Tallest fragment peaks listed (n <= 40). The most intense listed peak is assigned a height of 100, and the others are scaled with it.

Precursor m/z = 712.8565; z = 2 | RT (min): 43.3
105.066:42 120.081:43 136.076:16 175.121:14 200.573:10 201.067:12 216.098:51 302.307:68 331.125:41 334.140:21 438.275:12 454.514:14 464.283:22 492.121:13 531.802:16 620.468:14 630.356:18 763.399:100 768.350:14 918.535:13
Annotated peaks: 464.283: y4 | 763.399: y7 | 216.098: b2 | 331.125: b3 | 334.140: internal-DFA | 120.081: Imm-F
Interpretation: SQDFAIPSDGLFK
Assignment confidence: 90%
Modified residues: none | Chemical formula: C65H97N15O21 | Calculated monoisotopic mass: 1423.6983 Da | Precursor error: +0.1 ppm | Matched intensity: 50% | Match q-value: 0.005 | Observed mass: 1423.698 Da | Order not fixed by the main ion series: S1-Q2, F4-I6, P7-D9, G10-K13

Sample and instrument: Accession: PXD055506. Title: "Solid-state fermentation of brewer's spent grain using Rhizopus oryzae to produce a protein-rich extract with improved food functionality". The study's record names Hordeum vulgare and Rhizopus arrhizus. enzyme=trypsin. Fragmentation: HCD; instrument: Q Exactive HF.